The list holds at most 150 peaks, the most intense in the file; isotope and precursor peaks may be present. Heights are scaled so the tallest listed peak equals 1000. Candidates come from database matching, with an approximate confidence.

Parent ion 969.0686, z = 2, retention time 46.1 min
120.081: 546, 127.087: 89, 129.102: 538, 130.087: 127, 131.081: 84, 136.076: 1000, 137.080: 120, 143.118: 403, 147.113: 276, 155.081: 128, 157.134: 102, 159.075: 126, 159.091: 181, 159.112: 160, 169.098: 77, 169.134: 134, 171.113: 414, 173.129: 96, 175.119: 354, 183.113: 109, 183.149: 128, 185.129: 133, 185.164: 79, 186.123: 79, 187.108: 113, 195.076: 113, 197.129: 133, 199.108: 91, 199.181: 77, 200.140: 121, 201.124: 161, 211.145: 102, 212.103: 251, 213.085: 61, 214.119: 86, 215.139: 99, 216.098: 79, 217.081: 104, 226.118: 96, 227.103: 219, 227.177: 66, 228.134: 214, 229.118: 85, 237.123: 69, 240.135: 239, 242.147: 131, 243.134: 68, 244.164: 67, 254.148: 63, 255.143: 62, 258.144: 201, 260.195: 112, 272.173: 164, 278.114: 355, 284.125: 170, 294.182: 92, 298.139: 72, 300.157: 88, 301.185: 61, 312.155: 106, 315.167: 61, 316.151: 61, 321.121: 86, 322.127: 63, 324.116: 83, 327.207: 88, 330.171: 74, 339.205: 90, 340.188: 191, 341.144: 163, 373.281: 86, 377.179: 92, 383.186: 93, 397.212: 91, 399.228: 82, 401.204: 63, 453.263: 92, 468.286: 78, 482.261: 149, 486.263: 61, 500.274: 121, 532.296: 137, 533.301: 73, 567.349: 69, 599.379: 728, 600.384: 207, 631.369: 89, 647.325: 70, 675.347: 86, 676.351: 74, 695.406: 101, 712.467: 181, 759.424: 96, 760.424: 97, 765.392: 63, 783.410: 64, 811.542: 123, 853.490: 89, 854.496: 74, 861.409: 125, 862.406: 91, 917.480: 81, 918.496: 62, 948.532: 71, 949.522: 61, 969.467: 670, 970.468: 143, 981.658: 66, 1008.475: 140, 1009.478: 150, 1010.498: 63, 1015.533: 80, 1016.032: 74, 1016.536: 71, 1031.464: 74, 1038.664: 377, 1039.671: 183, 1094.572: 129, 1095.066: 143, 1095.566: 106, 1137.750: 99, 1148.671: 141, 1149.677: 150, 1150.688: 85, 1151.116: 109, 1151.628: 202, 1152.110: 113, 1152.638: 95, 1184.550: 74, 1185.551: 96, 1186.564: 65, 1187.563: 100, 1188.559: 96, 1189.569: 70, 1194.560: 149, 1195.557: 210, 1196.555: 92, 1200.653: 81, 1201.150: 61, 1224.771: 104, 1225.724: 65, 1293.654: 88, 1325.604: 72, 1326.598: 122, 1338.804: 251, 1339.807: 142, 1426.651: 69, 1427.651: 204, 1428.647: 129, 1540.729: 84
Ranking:
1. VALDTVNSVGGIVLPELLK [very strong, 99%]
Calculated monoisotopic mass: 1936.1245 Da; Bond coverage: 14 of 18; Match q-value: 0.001; Observed mass: 1936.123 Da
Annotated peaks:
y1-H2O	129.10
y1-NH3	130.09
a2	143.12
y1	147.11
b2	171.11
internal VGG	214.12
internal GGI	228.13
y2	260.20
internal DTV-H2O	298.14
internal ALD	300.16
internal TVN	315.17
internal DTV	316.15
internal LPE	340.19
y3	373.28
b4	399.23
internal ALDT	401.20
b5-H2O	482.26
b5	500.27
y5	599.38
y5+i	600.38
y6	712.47
y7	811.54
y9	981.66
y10	1038.66
y10+i	1039.67
y11	1137.75
y12	1224.77
y13	1338.80
y13+i	1339.81

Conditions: Digestion enzyme: trypsin. The peptide ions were fragmented by HCD; the mass spectrometer was Q Exactive HF.